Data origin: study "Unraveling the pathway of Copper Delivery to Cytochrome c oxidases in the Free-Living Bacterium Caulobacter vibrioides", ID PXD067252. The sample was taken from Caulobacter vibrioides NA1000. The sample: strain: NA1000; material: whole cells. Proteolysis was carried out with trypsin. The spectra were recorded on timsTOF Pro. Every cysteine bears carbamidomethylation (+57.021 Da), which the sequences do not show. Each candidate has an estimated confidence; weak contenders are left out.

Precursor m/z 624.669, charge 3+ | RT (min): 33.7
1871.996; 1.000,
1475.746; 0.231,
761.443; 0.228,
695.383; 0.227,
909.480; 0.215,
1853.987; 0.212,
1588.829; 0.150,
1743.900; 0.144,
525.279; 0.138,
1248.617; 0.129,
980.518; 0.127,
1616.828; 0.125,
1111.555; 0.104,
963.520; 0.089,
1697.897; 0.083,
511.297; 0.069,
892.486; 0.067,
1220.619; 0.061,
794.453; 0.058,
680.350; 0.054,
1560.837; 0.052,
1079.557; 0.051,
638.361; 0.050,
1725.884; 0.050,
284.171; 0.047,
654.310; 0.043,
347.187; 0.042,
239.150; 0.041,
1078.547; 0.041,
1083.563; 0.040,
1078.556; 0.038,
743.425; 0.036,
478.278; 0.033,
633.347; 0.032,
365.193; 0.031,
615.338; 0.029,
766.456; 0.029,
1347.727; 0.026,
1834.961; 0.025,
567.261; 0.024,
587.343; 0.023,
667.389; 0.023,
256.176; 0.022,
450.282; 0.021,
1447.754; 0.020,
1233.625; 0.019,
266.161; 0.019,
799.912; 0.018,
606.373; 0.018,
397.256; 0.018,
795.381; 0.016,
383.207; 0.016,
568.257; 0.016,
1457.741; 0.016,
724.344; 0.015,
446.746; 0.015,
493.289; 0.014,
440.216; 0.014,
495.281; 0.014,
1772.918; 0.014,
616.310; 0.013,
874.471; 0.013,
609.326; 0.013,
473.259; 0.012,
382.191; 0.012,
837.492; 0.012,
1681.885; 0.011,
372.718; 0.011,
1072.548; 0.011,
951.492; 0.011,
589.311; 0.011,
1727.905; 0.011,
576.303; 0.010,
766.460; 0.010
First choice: VRPGDLGVDAMHINLHK
Confidence: 0.99
PTMs: none
Calculated mass: 1870.9836 Da
Backbone bonds with an ion: 14 of 16
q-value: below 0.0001
Protein match: Probable glycine dehydrogenase (decarboxylating) subunit 2 (gcvPB, Q9A354)
Protein positions: 280-296
Peak assignments: b2-NH3 239.150; b2 256.176; y2-H2O 266.161; y2 284.171; internal HIN 365.193; internal MHI 382.191; y3 397.256; internal PGDLG 440.216; y7++ 446.746; internal HINL 478.278; y4-H2O 493.289; y4 511.297; b5 525.279; y10++ 589.311; b6 638.361; a7 667.389; b7 695.383; y6 761.443; a8 766.456; b8 794.453; y15-H2O++ 799.912; y7 892.486; b9 909.480; y8 963.520; b10 980.518; y9 1078.547; y9 iso1 1079.557; a11 1083.563; b11 1111.555; a12 1220.619; b12 1248.617; y12 1347.727; a14 1447.754; b14-H2O 1457.741; b14 1475.746; a15 1560.837; b15 1588.829; y15 1616.828; a16 1697.897; b16 1725.884; y16 1772.918; prec 1871.996